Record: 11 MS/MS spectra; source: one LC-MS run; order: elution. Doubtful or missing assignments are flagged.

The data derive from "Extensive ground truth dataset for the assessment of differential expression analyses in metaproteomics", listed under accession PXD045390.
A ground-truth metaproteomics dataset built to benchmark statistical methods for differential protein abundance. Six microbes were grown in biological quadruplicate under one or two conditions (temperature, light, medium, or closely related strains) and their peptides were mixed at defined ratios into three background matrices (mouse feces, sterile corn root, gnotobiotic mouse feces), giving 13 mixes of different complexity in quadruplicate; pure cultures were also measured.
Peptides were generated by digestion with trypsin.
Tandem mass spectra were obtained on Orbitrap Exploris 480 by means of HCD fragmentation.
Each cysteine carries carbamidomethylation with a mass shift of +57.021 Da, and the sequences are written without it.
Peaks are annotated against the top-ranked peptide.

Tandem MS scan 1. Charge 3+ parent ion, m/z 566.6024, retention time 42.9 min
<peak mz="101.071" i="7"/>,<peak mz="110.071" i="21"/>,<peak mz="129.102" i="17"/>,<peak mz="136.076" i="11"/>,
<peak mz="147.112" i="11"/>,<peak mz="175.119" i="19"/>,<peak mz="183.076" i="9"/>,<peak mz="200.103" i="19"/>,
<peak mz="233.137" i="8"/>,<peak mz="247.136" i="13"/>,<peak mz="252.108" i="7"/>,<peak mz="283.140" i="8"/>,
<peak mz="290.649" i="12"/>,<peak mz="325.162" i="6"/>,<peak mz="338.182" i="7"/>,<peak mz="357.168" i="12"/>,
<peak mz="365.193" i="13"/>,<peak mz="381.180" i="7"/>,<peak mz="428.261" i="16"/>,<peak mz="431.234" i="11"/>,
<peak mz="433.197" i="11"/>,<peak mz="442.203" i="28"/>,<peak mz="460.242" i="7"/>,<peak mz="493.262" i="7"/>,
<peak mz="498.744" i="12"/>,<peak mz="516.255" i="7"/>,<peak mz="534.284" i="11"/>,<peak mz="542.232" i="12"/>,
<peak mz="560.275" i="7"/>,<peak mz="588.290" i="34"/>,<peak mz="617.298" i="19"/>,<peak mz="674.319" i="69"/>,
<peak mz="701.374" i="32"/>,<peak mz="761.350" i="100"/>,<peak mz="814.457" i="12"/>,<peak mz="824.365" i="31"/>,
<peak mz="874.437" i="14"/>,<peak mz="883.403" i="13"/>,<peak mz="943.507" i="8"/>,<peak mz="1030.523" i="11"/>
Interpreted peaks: -
Plausible peptides: not identified
A peptide near this m/z would explain some peaks: RAAGHSSSEIICGPVR, 3+, precursor 566.29. Ions: 175.119 = y1; 428.261 = y4; 493.262 = b5; 588.290 = y5; 701.374 = y6; 814.457 = y7; 883.403 = b9; 943.507 = y8

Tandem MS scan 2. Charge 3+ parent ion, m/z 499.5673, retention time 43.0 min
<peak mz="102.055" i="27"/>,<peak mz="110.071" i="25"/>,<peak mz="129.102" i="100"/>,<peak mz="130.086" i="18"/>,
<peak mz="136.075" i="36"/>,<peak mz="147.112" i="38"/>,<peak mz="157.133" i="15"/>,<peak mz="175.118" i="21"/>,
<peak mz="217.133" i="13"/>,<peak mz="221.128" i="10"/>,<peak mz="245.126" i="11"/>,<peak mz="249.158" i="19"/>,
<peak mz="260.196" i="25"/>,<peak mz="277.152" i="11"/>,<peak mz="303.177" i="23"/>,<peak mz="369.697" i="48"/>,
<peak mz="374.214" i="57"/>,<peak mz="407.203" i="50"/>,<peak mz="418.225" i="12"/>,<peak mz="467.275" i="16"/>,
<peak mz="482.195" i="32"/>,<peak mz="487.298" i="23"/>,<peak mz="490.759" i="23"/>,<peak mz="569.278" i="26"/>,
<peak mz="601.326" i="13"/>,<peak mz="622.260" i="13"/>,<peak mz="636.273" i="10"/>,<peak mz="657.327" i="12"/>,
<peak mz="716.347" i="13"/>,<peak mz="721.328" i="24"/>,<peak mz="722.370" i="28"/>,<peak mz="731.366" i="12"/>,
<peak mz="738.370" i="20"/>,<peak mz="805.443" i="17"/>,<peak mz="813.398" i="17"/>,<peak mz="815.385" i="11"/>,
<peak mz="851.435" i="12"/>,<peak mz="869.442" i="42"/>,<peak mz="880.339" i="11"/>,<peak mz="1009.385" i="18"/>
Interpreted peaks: -
Plausible peptides: unidentified
A peptide near this m/z would explain some peaks: AHSDAPGEDEIAGAR, 3+, precursor 499.23. Ions: 175.118 = y1; 303.177 = y3; 374.214 = y4; 487.298 = y5; 636.273 = b7; 731.366 = y7; 880.339 = b9; 1009.385 = b10

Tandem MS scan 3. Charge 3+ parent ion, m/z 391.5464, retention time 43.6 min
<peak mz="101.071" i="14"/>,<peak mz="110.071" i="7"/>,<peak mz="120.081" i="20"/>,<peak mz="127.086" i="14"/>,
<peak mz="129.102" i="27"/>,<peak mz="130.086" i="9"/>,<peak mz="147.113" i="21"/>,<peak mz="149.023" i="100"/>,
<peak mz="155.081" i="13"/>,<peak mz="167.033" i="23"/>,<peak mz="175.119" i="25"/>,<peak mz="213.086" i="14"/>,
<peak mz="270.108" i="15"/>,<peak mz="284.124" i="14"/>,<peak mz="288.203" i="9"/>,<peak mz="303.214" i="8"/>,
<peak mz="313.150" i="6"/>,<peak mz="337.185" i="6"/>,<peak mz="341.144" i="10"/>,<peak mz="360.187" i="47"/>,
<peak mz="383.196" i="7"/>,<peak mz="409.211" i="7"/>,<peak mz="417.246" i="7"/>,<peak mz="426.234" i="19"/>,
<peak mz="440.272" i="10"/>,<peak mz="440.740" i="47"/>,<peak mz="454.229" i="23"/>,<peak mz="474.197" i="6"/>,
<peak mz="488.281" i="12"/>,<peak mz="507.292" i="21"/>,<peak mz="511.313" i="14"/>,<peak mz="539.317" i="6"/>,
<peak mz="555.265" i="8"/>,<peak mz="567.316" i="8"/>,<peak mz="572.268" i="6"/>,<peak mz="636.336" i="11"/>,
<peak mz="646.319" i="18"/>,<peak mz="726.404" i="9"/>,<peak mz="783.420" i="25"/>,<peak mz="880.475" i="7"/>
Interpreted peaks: 175.119 = y1 +R; 288.203 = y2 +I; 417.246 = y3 +E; 488.281 = y4 +A; 572.268 = b6; 101.071 = a2
Plausible peptides:
#1 GAGKEELAEIR	90%
Modified residues: none
Chemical formula: C49H85N15O18
Order not shown by the fragments: G1-E6

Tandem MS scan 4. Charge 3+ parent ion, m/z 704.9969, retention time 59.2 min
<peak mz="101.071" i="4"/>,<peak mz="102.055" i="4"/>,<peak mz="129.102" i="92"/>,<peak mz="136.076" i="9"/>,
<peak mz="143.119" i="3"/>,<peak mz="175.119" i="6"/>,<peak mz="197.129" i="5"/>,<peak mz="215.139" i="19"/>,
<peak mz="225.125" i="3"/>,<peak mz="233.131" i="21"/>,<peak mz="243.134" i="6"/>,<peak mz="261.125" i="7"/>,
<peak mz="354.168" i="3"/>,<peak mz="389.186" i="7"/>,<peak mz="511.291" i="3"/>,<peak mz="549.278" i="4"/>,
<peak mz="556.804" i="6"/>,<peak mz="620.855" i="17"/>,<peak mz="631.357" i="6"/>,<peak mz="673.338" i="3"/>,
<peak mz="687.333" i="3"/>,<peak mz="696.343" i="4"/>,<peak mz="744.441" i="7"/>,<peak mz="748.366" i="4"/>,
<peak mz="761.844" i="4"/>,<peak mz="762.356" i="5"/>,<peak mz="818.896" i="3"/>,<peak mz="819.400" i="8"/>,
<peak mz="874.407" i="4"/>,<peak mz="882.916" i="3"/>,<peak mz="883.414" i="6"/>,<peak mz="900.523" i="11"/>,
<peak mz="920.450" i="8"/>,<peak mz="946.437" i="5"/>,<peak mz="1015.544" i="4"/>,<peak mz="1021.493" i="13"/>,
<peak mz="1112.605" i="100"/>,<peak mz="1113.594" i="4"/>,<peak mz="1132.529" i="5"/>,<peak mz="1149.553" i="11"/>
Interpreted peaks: -
Plausible peptides: none found
A peptide near this m/z would explain some peaks: GLKPDGVIGQATVR, 2+, precursor 705.90. Ions: 175.119 = y1; 511.291 = b5; 631.357 = y6; 744.441 = y7; 900.523 = y9; 1112.605 = y11

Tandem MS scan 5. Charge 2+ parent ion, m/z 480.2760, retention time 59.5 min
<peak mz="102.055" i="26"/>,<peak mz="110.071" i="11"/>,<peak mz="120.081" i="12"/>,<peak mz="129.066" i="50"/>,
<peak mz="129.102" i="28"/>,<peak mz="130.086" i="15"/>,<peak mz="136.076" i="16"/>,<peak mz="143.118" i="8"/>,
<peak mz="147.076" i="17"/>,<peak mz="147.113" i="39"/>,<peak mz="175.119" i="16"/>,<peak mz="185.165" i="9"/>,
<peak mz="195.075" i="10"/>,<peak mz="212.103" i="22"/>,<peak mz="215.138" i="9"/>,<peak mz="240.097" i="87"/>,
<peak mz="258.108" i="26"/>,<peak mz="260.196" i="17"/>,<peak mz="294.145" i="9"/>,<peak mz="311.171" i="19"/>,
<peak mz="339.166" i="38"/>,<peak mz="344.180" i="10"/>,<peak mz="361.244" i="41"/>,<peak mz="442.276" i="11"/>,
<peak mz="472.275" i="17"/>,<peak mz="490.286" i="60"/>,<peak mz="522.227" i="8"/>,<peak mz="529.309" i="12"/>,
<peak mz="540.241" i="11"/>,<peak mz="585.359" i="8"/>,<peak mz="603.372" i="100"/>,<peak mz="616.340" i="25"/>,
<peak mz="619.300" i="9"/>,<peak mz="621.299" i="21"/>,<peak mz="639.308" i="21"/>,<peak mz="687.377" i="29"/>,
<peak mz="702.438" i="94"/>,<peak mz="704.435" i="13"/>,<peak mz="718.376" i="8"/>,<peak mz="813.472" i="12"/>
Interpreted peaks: 147.113 = y1 +K; 260.196 = y2 +L; 361.244 = y3 +T; 490.286 = y4 +E; 603.372 = y5 +L; 702.438 = y6 +V; 258.108 = b2 +EQ; 129.102 = y1-H2O; 130.086 = y1-NH3; 472.275 = y4-H2O; 585.359 = y5-H2O; 813.472 = y7-NH3; 240.097 = b2-H2O; 339.166 = b3-H2O; 102.055 = a1; 215.138 = int(TL); 344.180 = int(LET)
Plausible peptides:
#1 EQVLETLK	98%
Modified residues: none
Chemical formula: C42H74N10O15
Order not shown by the fragments: E1-Q2

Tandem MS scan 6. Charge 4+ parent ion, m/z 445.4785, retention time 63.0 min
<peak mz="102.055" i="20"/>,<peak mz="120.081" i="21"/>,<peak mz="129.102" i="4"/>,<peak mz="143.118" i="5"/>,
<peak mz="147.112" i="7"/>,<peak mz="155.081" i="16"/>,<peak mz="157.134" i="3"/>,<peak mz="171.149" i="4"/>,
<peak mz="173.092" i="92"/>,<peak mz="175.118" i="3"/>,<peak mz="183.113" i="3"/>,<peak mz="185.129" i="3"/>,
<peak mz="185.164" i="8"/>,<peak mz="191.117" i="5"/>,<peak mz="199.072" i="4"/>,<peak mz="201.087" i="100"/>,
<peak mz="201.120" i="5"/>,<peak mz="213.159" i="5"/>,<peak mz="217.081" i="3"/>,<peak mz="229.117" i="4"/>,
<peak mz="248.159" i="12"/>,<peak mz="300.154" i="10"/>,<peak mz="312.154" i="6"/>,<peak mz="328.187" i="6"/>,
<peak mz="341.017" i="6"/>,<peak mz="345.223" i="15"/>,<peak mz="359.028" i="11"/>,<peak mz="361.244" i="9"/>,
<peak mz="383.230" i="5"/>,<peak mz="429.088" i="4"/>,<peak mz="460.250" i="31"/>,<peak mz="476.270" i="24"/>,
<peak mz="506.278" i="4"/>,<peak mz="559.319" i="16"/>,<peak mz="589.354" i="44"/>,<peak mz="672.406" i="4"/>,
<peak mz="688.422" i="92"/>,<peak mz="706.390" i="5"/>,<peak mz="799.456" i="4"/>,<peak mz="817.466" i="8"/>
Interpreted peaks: -
Plausible peptides: no confident match

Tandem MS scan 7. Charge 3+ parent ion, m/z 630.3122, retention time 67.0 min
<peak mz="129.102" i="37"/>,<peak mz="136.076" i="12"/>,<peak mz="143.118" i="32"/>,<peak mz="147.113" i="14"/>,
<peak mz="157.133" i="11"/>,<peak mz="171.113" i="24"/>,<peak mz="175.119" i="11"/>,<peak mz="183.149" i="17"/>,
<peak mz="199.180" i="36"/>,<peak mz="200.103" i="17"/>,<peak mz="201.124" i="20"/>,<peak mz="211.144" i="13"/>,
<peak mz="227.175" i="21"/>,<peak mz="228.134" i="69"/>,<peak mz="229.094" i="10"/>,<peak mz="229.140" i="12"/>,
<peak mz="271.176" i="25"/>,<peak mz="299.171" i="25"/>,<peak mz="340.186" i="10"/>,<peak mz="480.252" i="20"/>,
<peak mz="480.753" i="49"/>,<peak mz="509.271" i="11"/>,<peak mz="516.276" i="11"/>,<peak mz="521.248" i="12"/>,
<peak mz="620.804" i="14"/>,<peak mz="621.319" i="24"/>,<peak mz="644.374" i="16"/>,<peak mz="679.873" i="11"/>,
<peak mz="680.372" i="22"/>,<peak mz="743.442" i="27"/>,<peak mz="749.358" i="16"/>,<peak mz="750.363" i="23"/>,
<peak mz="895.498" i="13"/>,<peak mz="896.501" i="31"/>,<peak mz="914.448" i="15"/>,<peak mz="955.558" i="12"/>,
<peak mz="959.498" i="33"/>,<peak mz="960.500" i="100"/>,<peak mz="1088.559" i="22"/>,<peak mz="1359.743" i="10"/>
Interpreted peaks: -
Plausible peptides: unidentified

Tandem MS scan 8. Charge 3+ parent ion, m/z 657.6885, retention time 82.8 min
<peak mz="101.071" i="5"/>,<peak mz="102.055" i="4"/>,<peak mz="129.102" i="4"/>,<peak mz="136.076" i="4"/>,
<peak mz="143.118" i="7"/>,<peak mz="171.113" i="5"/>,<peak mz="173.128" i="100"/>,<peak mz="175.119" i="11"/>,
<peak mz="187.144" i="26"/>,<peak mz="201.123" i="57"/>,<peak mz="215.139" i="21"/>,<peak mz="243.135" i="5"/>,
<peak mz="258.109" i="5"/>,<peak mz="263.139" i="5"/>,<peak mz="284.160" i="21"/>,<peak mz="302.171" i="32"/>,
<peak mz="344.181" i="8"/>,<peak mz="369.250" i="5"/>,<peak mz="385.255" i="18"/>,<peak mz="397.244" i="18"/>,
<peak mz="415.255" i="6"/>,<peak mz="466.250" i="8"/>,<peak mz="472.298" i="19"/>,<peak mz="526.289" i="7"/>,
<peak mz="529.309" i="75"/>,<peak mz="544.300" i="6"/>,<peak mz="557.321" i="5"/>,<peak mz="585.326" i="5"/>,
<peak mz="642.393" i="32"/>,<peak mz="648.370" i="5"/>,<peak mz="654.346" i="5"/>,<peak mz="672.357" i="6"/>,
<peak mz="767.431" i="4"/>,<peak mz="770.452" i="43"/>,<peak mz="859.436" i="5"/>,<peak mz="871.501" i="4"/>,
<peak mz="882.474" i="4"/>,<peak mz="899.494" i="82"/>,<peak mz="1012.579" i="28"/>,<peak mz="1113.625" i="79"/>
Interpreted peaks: -
Plausible peptides: no peptide assigned
A peptide near this m/z would explain some peaks: TVTIEQIGSPIR, 2+, precursor 657.38. Ions: 175.119 = y1; 201.123 = b2; 302.171 = b3; 385.255 = y3; 415.255 = b4; 529.309 = y5; 544.300 = b5; 642.393 = y6; 672.357 = b6; 770.452 = y7; 899.494 = y8; 1012.579 = y9; 1113.625 = y10

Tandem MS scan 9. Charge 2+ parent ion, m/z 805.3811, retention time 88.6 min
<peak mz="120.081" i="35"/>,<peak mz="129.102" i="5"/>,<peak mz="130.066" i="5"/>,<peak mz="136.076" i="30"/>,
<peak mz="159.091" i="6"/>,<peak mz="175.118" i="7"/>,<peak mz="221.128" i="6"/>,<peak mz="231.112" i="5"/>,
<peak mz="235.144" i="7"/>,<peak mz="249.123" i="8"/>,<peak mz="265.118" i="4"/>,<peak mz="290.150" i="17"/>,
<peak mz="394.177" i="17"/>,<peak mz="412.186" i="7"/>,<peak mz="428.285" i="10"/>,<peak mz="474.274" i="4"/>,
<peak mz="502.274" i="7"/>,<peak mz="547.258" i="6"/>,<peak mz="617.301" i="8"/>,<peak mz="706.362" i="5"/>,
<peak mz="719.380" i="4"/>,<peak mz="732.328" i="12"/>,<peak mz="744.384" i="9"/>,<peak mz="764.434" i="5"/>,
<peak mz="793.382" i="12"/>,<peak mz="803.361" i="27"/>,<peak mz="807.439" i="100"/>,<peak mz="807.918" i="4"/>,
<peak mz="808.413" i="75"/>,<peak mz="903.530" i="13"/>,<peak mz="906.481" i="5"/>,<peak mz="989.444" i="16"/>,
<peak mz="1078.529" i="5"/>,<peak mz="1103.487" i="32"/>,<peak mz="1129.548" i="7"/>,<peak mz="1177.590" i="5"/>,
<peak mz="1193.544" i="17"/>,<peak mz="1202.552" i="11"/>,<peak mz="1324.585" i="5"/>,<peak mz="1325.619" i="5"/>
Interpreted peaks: -
Plausible peptides: unidentified

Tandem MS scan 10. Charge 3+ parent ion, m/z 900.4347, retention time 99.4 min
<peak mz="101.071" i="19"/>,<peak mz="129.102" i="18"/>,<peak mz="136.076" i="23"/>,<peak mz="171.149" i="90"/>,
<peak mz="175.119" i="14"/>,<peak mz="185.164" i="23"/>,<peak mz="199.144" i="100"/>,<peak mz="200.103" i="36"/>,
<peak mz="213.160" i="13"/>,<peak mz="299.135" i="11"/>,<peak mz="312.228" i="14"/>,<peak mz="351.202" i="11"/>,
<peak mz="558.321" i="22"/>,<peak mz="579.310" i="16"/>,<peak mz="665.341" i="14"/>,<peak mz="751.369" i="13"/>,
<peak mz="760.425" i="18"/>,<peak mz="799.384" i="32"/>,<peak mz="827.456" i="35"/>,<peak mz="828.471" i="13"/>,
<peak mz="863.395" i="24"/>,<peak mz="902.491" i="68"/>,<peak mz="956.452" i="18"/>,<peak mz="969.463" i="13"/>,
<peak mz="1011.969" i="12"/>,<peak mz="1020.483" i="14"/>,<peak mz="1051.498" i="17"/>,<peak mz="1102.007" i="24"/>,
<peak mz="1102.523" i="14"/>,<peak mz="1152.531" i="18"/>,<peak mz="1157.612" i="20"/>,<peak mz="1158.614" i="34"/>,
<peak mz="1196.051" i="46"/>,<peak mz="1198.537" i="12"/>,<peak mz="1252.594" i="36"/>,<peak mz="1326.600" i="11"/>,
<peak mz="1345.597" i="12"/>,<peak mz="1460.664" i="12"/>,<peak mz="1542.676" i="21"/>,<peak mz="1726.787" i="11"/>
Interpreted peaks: -
Plausible peptides: none found

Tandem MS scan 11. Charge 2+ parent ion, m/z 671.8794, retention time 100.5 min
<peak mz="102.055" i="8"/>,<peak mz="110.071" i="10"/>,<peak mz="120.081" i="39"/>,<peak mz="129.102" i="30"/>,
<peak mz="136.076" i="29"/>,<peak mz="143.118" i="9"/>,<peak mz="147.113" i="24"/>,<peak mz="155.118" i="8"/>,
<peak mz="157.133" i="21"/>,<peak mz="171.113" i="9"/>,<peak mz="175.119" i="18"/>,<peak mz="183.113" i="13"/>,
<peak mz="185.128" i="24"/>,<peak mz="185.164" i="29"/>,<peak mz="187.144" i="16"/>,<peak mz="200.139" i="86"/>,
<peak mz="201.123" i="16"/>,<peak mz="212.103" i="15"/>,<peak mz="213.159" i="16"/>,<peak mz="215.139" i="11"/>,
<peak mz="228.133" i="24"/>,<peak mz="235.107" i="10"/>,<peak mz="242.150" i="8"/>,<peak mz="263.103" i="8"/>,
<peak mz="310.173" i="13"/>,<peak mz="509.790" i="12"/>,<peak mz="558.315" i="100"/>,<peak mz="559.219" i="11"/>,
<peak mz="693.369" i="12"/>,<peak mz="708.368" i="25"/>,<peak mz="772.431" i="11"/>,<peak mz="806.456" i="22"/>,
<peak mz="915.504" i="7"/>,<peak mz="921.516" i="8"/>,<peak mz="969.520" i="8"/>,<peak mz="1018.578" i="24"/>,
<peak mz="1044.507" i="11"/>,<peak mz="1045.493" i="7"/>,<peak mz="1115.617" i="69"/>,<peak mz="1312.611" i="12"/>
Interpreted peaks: 147.113 = y1 +K; 310.173 = y2 +Y; 921.516 = y7; 1018.578 = y8 +P; 509.790 = y8^2+; 1115.617 = y9 +P; 558.315 = y9^2+; 228.133 = b2 +NI; 129.102 = y1-H2O; 200.139 = a2; 242.150 = int(QL); 693.369 = int(PPAQLW); 136.076 = imm(Y)
Plausible peptides:
#1 NIPPAQLWIYK	85%
Modified residues: none
Chemical formula: C66H99N15O15
Order not shown by the fragments: N1-I2, A5-I9